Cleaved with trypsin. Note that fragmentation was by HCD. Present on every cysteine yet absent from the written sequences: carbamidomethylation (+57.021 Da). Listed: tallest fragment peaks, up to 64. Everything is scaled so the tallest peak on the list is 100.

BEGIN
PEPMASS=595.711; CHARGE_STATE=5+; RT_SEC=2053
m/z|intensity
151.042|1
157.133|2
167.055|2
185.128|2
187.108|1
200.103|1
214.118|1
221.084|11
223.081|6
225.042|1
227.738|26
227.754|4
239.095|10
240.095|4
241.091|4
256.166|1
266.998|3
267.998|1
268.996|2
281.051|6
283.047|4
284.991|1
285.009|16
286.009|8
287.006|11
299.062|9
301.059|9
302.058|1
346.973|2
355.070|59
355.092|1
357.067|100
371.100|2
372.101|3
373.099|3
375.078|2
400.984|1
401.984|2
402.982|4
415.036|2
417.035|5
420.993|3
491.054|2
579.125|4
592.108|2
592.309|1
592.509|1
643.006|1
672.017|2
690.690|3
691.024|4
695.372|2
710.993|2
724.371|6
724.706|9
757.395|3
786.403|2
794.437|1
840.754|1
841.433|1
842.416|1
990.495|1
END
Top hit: IAAAQYSVTGSAVARAVCKATTHEVMGPK, 90%
PTMs: only the fixed ones | Formula: C127H212N38O40S2 | Monoisotopic mass: 2973.5164 Da | Share of listed intensity explained: 9% | Backbone bonds with an ion: 7 of 28 | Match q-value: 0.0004 | Measured neutral mass: 2973.519 Da | Order not fixed by the main ion series: I1-A2, A4-Q5, G10-K29
Annotation:
y21^3 M+1	724.706
y21^3	724.371
y20^3 M+1	691.024
y22^3	757.395
y20^3	690.690
b2	185.128
a2	157.133
y23^3	786.403
precursor-H2O^5	592.108
precursor-NH3^5	592.309
precursor-NH3^5 M+1	592.509
y24^3	840.754
b3	256.166